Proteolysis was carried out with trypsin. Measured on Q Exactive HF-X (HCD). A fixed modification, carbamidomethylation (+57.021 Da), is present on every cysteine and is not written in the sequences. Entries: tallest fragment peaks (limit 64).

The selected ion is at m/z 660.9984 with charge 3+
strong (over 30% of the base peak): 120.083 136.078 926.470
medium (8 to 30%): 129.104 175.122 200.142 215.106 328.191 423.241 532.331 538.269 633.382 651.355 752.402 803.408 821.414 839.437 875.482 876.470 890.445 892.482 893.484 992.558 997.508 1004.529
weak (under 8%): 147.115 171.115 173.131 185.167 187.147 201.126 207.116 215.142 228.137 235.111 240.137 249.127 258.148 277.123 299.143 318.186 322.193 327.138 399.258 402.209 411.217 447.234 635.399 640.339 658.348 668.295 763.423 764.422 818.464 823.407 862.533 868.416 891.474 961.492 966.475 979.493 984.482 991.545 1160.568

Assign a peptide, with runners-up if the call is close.
- EKESLAYYASSTLDTFR 0.99

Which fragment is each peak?
120.083 -> imm. F; 136.078 -> imm. Y; 173.131 -> internal SL-CO; 175.122 -> y1; 187.147 -> internal TL-CO; 201.126 -> internal SL; 207.116 -> internal AY-CO; 215.142 -> internal TL; 235.111 -> internal AY; 240.137 -> b2-H2O; 249.127 -> internal TF; 258.148 -> b2; 299.143 -> internal YY-CO; 322.193 -> y2; 327.138 -> internal YY; 402.209 -> b7-H2O++; 411.217 -> y7-H2O++; 423.241 -> y3; 538.269 -> y4; 640.339 -> b6-H2O; 651.355 -> y5; 658.348 -> b6; 752.402 -> y6; 803.408 -> b7-H2O; 821.414 -> b7; 839.437 -> y7; 926.470 -> y8; 966.475 -> b8-H2O; 979.493 -> y9-H2O; 984.482 -> b8; 997.508 -> y9; 1160.568 -> y10
Looks chimeric with: LGFEGGQTPLFR (2+, m/z 661.36): 171.115 -> b2; 318.186 -> b3; 532.331 -> y4; 633.382 -> y5; 818.464 -> y7; 875.482 -> y8; 1004.529 -> y9